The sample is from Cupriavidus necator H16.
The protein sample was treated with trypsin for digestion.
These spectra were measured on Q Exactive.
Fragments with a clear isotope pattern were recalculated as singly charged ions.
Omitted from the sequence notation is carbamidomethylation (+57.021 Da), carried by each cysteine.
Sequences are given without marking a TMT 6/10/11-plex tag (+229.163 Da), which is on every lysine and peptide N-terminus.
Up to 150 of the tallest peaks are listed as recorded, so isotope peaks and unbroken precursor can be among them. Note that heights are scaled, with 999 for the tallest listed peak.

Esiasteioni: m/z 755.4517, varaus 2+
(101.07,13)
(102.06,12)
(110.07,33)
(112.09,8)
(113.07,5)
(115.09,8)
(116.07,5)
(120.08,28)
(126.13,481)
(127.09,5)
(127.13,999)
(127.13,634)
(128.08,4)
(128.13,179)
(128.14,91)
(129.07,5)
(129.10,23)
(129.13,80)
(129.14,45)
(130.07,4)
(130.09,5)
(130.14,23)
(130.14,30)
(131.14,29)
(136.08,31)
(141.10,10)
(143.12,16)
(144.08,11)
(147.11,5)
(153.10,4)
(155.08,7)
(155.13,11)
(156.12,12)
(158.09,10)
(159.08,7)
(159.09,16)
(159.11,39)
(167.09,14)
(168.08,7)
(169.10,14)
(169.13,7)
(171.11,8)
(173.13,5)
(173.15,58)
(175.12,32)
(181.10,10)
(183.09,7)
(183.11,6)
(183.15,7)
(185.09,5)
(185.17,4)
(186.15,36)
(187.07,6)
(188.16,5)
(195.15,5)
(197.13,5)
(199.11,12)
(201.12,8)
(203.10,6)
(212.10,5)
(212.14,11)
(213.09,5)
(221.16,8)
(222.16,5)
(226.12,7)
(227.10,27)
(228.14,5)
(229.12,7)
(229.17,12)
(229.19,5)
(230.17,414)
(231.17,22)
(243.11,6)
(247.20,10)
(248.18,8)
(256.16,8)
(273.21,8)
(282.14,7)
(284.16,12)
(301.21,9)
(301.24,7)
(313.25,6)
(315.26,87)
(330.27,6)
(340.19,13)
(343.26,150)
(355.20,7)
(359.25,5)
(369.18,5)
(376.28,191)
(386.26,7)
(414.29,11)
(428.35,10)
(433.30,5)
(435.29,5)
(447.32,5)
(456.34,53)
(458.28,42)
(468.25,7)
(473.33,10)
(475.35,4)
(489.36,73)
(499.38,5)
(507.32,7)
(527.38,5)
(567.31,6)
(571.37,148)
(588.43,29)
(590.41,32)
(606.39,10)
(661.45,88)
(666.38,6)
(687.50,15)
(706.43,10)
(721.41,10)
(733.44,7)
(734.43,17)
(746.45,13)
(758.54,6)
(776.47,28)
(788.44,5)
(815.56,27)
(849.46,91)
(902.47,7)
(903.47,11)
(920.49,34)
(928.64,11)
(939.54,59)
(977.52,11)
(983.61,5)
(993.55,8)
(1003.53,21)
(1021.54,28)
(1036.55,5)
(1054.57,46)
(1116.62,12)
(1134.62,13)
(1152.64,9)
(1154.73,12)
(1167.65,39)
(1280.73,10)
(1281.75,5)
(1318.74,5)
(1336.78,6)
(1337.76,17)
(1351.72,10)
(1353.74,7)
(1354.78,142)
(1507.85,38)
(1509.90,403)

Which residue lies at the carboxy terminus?
Lysine, K.

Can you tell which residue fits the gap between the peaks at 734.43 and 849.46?
Delta = 115.03; match: aspartate (D) (residue mass 115.03).

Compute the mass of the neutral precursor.
Subtract 1.00728 from the m/z and multiply the result by 2: 1508.889 Da.

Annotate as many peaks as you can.
126.13 → reporter ion
127.13 → reporter ion
127.13 → reporter ion
128.13 → reporter ion
128.14 → reporter ion
129.13 → reporter ion
129.14 → reporter ion
130.14 → reporter ion
130.14 → reporter ion
131.14 → reporter ion
136.08 → imm(Y)
230.17 → whole tag
231.17 → whole tag M+1
315.26 → a1
343.26 → b1
359.25 → y1-NH3
376.28 → y1
428.35 → a2
456.34 → b2
489.36 → y2
571.37 → b3
590.41 → y3
661.45 → y4
706.43 → a4
734.43 → b4
746.45 → precursor-H2O++
776.47 → y5
849.46 → b5
920.49 → b6
939.54 → y6
993.55 → a7
1003.53 → b7-H2O
1021.54 → b7
1036.55 → y7-H2O
1054.57 → y7
1116.62 → b8-H2O
1134.62 → b8
1167.65 → y8
1509.90 → precursor

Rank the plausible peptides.
1. LIDYDATLK (99%)

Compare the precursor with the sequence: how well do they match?
The error is +2.2 ppm, given a calculated m/z of 755.4501.

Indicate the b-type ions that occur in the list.
b1, b2, b3, b4, b5, b6, b7 and b8.